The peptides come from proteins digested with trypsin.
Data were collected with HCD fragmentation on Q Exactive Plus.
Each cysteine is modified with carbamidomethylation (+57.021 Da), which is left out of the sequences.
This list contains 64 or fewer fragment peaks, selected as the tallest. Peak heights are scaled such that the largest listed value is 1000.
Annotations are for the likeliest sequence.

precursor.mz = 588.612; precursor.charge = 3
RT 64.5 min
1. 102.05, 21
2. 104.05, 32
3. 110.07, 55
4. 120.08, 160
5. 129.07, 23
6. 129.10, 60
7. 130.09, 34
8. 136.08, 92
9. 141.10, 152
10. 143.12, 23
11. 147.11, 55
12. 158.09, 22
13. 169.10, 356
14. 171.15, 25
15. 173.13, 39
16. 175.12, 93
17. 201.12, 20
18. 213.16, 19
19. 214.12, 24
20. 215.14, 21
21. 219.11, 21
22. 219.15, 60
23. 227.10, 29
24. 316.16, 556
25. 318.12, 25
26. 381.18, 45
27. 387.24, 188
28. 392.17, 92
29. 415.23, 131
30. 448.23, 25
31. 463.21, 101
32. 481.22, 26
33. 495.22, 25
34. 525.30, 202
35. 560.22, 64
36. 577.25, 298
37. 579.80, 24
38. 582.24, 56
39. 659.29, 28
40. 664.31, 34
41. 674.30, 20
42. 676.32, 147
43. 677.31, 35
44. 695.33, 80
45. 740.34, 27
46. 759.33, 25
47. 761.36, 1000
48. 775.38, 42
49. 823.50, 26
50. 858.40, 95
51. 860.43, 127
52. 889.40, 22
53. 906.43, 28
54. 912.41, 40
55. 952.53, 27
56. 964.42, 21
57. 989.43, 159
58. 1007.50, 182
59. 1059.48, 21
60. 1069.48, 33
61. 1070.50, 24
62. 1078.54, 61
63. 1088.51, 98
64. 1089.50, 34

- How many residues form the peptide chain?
  Its length is 15 residues.

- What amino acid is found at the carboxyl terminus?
  That is arginine (R).

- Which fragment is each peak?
  175.12 [y1], 392.17 [y3], 463.21 [y4], 577.25 [y5], 676.32 [y6], 775.38 [y7], 906.43 [y8], 1069.48 [y9], 201.12 [b2], 582.24 [b5], 695.33 [b6], 858.40 [b7], 989.43 [b8], 495.22 [b8(2+)], 1088.51 [b9], 158.09 [y1-17], 318.12 [y2-17], 560.22 [y5-17], 659.29 [y6-17], 889.40 [y8-17], 677.31 [b6-18], 1070.50 [b9-18], 173.13 [a2], 102.05 [immonium E], 104.05 [immonium M], 110.07 [immonium H], 136.08 [immonium Y]

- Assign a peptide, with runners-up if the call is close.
  VTDEHIYMVVNAGCR
Match probability: 99%